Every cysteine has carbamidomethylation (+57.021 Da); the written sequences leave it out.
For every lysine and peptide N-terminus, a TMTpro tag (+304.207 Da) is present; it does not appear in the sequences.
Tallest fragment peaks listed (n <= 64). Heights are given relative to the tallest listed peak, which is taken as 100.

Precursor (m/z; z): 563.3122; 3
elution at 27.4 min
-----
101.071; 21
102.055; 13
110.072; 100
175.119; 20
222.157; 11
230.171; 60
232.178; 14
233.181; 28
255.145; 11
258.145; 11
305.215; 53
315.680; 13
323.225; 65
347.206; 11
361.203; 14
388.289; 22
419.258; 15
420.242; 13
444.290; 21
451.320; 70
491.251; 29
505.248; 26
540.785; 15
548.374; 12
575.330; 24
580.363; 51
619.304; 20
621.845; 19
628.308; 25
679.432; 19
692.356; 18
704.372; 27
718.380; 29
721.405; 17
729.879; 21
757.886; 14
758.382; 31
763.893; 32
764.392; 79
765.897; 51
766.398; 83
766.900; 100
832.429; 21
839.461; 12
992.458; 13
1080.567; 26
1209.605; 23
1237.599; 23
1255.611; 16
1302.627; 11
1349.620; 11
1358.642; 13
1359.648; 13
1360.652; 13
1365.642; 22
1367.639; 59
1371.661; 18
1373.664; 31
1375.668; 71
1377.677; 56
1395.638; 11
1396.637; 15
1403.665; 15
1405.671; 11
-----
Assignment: RMEQCVEK (confident)
Modified residues: only the fixed ones; Mass error: +6.2 ppm; Share of listed intensity explained: 24%; Cleavages seen: 5 of 7; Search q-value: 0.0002; Species: Homo sapiens; Measured neutral mass: 1686.915 Da
What each peak is: 101.071 -> imm Q, 102.055 -> imm E, 305.215 -> whole tag, 361.203 -> b3 2+, 451.320 -> y1, 505.248 -> b5 2+, 575.330 -> b2-NH3, 580.363 -> y2, 619.304 -> b7 2+, 679.432 -> y3, 704.372 -> b3-NH3, 721.405 -> b3, 832.429 -> b4-NH3, 839.461 -> y4, 992.458 -> b5-NH3, 1209.605 -> y7-H2O, 1237.599 -> b7

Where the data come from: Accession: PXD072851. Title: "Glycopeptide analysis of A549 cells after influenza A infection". Conditions of this sample: organism: Homo sapiens; influenza A virus; strain: A549; material: cells; fraction: F14. The enzyme used for digestion was trypsin. Which fragmentation method? HCD.